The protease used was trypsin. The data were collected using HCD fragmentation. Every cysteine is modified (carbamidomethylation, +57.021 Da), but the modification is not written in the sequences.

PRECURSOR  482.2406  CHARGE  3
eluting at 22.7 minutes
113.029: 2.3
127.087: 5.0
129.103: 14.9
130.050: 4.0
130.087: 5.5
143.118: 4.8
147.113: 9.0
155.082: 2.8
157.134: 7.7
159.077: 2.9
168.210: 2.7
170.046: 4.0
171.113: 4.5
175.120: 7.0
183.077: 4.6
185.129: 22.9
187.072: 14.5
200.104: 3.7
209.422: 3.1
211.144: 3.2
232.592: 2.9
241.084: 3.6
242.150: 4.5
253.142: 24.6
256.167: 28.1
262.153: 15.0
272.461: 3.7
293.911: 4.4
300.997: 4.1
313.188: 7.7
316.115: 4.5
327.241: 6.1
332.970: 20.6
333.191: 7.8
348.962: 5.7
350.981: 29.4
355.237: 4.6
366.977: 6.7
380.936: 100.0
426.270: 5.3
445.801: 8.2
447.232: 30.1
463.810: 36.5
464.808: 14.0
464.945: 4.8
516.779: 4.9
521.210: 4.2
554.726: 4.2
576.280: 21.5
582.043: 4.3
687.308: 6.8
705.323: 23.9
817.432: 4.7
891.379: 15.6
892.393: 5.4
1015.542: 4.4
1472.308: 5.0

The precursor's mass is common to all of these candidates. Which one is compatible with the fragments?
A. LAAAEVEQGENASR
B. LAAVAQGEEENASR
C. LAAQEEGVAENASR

LAAVAQGEEENASR (B).

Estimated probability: 0.99
Fragment matches: a2 at 157.134, y1 at 175.120, b2 at 185.129, AAV internal at 242.150, b3 at 256.167, y2 at 262.153, AAVA internal at 313.188, GEE internal at 316.115, a4 at 327.241, y3 at 333.191, b4 at 355.237, b5 at 426.270, y4 at 447.232, y5 at 576.280, y6-H2O at 687.308, y6 at 705.323, y8 at 891.379